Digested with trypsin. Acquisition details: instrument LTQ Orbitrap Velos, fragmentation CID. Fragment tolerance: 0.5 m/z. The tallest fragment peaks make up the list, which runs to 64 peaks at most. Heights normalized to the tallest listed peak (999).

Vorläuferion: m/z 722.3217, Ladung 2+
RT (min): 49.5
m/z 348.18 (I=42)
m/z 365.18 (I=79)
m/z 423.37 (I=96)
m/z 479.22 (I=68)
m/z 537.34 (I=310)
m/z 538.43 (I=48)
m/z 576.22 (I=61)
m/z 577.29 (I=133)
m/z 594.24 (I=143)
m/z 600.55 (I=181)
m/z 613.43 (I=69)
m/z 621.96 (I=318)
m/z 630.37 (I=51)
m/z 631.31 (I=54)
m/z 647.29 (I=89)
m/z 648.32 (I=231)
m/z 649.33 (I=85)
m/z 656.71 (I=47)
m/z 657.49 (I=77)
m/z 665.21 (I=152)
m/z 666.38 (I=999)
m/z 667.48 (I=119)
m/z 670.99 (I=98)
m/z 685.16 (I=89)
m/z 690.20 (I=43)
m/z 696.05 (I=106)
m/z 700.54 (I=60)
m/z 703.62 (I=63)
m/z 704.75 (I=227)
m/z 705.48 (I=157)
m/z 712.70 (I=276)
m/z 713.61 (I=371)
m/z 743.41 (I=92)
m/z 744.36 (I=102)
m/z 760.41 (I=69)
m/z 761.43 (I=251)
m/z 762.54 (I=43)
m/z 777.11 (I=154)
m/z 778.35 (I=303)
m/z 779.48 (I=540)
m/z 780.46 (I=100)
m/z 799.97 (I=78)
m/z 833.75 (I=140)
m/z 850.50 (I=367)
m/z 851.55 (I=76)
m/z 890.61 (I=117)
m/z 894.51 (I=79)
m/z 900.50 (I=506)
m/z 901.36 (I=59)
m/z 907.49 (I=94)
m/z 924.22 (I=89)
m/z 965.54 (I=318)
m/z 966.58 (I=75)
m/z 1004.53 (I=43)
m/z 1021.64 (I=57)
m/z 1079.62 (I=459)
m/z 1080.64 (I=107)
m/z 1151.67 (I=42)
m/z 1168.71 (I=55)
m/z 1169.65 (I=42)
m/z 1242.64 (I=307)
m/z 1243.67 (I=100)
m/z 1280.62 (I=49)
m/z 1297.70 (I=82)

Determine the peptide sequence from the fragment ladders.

With m/z 722.3217 and charge 2+, the precursor has a neutral mass of 1442.629 Da.

For the y series, read from the C-terminus and start from water plus a proton (19.018):
y? 423.37: +404.35 = a gap (residues unknown)
y? 537.34: +113.97 = N
y? 666.38: +129.04 = E
y? 779.48: +113.10 = L/I
y? 850.50: +71.02 = A
y? 965.54: +115.04 = D
y? 1079.62: +114.08 = N
y? 1242.64: +163.02 = Y
From the last y ion to the intact peptide (MH+): 201.00 = a mass that would fit N + S

Stepping through the b ions from the N-terminus, beginning from a proton (1.007):
b? 365.18: +364.17 = a gap (residues unknown)
b? 479.22: +114.04 = N
b? 594.24: +115.02 = D
b? 665.21: +70.97 = A
b? 778.35: +113.14 = L/I
b? 907.49: +129.14 = E
b? 1168.71: +261.22 = a mass that would fit F + N, or M(+15.99) + N
b? 1297.70: +128.99 = E
Final b -> MH+ less water: 127.93 = K/Q

Across the two ladders, b 1168.71 to the complement of y 423.37: 147.44 = F

What the steps support is <201.00>YNDALENFE(K/Q); they leave the rest open. L is written for L/I.

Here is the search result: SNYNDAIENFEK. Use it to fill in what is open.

SN accounts for the 201.00 gap (calc. 201.075).
The peptide's calculated mass is 1442.631 Da.

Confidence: secure, 99%
Fragment ions:
423.37  y3
537.34  y4
666.38  y5
779.48  y6
850.50  y7
965.54  y8
1079.62  y9
1242.64  y10
621.96  y10++
365.18  b3
479.22  b4
594.24  b5
665.21  b6
778.35  b7
907.49  b8
1168.71  b10
1297.70  b11
348.18  b3-NH3
576.22  b5-H2O
577.29  b5-NH3
647.29  b6-H2O
760.41  b7-H2O
1004.53  b9-NH3
1151.67  b10-NH3
1280.62  b11-NH3
648.32  b6-NH3 or y5-H2O
761.43  y6-H2O or b7-NH3
713.61  prec-H2O++
538.43  y4 iso1
667.48  y5 iso1
780.46  y6 iso1
851.55  y7 iso1
966.58  y8 iso1
1080.64  y9 iso1
1169.65  b10 iso1
1243.67  y10 iso1